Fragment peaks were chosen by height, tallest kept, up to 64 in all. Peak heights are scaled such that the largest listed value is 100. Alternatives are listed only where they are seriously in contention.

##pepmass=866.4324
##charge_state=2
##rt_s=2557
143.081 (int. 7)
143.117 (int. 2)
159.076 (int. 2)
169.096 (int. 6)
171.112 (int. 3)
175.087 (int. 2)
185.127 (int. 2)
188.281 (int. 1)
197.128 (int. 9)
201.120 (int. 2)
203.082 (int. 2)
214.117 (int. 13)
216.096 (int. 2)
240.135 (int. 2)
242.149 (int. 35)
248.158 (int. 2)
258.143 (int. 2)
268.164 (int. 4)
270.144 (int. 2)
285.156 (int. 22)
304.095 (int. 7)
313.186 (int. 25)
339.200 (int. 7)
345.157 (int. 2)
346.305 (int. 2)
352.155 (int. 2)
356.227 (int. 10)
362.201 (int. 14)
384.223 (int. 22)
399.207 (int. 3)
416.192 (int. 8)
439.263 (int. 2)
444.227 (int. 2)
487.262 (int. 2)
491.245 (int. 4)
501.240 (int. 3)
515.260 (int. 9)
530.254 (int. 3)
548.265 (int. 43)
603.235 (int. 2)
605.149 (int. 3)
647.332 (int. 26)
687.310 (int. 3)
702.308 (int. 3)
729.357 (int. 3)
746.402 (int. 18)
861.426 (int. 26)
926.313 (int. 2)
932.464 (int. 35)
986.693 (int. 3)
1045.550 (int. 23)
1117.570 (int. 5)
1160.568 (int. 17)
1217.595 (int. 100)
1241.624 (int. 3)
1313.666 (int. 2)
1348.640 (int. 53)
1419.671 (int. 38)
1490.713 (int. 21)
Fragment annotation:
- 248.16: y2
- 362.20: y3
- 491.25: y4
- 548.27: y5
- 647.33: y6
- 746.40: y7
- 861.43: y8
- 932.46: y9
- 1045.55: y10
- 1160.57: y11
- 1217.60: y12
- 1348.64: y13
- 1419.67: y14
- 1490.71: y15
- 143.08: b2
- 242.15: b3
- 313.19: b4
- 384.22: b5
- 515.26: b6
- 687.31: b8
- 1241.62: b14
- 530.25: y5-18
- 356.23: a5
- 143.12: int AV-28
- 171.11: int AV
- 185.13: int LA
- 203.08: int AM
- 216.10: int NT
- 304.10: int MGD
Rank 1: AAVAAMGDLADVVGENTK - confident, 99%
Modified residues: none
Molecular formula: C72H122N20O27S
Error: -0.4 ppm
Matched intensity: 82%
Measured neutral mass: 1730.850 Da
Order taken from the database: T17-K18

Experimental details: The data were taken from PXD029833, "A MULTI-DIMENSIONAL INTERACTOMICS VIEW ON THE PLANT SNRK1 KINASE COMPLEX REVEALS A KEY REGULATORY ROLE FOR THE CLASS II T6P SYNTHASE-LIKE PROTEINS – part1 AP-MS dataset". The analysed material came from Arabidopsis thaliana. Protease used: trypsin.